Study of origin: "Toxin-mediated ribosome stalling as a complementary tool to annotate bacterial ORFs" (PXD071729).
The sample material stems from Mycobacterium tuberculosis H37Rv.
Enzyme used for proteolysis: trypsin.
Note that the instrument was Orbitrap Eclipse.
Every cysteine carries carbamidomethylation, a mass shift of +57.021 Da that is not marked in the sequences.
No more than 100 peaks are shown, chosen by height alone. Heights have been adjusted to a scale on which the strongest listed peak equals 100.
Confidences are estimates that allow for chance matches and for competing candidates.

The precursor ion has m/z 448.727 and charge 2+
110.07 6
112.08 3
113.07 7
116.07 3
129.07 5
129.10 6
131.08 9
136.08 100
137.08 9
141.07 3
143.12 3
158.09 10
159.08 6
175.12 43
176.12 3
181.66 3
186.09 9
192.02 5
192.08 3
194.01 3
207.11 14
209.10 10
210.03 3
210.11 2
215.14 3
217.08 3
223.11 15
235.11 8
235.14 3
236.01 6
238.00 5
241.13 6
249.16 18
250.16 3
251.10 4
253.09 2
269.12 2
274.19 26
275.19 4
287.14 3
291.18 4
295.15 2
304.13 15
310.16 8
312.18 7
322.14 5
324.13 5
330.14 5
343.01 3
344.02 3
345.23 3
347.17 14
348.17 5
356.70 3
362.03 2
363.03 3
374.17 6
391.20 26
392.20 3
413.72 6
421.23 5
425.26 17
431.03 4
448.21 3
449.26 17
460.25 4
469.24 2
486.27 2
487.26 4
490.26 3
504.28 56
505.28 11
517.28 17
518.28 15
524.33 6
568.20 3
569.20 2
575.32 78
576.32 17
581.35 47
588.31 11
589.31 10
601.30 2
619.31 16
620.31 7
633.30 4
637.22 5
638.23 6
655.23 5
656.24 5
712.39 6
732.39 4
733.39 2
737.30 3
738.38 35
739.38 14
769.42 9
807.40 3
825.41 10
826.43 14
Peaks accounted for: y1 (175.12), y3 (391.20), y4 (504.28), y5 (575.32), y6 (738.38), y7 (825.41), b2 (159.08), b3 (322.14), y1-NH3 (158.09), y2-NH3 (287.14), y3-NH3 (374.17), y4-H2O (486.27), y4-NH3 (487.26), y7-H2O (807.40), b2-H2O (141.07), b3-H2O (304.13), a2 (131.08), int(YA-CO) (207.11), int(SE) (217.08), int(SY-CO) (223.11), int(YA) (235.11), int(SY) (251.10), Imm-Y (136.08), Imm-Y isotope (137.08), y1 isotope (176.12), y3 isotope (392.20), y4 isotope (505.28), y5 isotope (576.32), y6 isotope (739.38)
Peptide: ASYALSER (99%)
PTMs: none
Molecular formula: C38H61N11O14
Monoisotopic mass: 895.4399 Da
Bonds covered: 6 of 7
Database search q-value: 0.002
Peptide ends: one end was not made by the enzyme